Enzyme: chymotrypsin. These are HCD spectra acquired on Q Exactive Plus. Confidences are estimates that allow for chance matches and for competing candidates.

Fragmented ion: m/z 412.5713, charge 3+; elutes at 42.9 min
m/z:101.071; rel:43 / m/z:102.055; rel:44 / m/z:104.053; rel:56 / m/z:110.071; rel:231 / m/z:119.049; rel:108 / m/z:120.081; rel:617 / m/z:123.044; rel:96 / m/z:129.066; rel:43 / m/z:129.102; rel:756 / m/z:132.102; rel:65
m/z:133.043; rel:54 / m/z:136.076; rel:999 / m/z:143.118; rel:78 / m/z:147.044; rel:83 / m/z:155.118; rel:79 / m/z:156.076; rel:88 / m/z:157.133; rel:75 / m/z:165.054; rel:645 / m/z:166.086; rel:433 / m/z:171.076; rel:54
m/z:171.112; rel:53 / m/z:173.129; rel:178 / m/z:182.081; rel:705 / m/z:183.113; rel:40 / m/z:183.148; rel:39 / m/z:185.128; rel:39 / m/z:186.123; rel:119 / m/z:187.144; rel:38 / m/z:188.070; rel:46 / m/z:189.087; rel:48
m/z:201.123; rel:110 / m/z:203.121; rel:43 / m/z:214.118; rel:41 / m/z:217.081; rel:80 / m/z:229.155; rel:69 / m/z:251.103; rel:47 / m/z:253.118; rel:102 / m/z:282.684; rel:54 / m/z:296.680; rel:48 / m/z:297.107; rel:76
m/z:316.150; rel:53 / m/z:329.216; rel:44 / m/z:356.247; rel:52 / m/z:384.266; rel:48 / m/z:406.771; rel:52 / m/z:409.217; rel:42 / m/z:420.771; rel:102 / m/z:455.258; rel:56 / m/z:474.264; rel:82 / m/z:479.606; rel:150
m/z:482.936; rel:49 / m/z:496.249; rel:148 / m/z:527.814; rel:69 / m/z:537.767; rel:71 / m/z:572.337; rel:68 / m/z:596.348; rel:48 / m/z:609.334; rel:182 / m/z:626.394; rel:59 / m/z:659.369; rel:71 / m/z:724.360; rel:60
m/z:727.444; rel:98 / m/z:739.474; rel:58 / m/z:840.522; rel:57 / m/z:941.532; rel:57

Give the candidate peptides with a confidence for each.
IGKKVNVTVDY
Match confidence: very high

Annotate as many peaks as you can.
136.08  imm Y
143.12  a2
171.11  b2
182.08  y1
297.11  y2
316.15  int(TVD)
420.77  b8++
527.81  b10++
739.47  b7
840.52  b8